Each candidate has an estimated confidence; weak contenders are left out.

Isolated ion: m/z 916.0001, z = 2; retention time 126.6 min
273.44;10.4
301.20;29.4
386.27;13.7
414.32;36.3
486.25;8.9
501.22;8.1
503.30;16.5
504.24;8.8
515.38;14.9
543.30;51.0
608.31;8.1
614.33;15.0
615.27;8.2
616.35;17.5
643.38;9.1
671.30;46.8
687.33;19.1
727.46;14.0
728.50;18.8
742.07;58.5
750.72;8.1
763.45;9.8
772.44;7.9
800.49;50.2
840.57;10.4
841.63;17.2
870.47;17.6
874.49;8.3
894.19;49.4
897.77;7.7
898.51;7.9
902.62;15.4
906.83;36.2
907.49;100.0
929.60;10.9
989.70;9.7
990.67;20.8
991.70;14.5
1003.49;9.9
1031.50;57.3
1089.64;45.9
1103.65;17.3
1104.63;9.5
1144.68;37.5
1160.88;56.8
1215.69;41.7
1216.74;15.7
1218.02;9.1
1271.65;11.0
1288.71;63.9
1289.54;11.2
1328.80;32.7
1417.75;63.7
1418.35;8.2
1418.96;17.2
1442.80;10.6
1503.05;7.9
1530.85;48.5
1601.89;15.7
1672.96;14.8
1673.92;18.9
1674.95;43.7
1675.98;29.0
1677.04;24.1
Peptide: (tmt)-AIEQAC(cam)ELALNTLR
Confidence: near certain
Modifications: a TMT 6/10/11-plex tag on the N-terminus and carbamidomethylation on C6
Elemental formula: C75[13C]4H136N21[15N]O25S
Precursor error: -0.9 ppm
Explained intensity: 63%
Bond coverage: 12 of 13
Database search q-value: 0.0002
Protein match: N-acylglucosamine 2-epimerase (PAPYR_3440, A0ABQ8UMJ9)
Stretches of unproven order: L13-R14
Fragment matches:
- b1, 301.20
- a2, 386.27
- b2, 414.32
- y4-NH3, 486.25
- y4, 503.30
- a3, 515.38
- b3, 543.30
- y5, 616.35
- a4, 643.38
- b4, 671.30
- y6, 687.33
- b12 2+, 772.44
- y7, 800.49
- a6, 874.49
- b6, 902.62
- precursor-H2O 2+, 907.49
- y8, 929.60
- a7, 1003.49
- b7, 1031.50
- y9, 1089.64
- b8, 1144.68
- y10, 1160.88
- b9, 1215.69
- b9 13C, 1216.74
- y11-NH3, 1271.65
- y11, 1288.71
- y11 13C, 1289.54
- b10, 1328.80
- y12, 1417.75
- b11, 1442.80
- y13, 1530.85

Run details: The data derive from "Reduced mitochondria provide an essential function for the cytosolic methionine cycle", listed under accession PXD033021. Derived from Paratrimastix pyriformis. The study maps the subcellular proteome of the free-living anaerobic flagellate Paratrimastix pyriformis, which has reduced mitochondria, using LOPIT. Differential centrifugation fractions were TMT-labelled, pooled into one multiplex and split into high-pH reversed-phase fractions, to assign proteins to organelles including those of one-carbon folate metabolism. Protein cleavage by trypsin. Mass spectrometer: Orbitrap Fusion. Fragmentation method: CID. Fragments were measured at unit resolution, so match them within 0.5 m/z.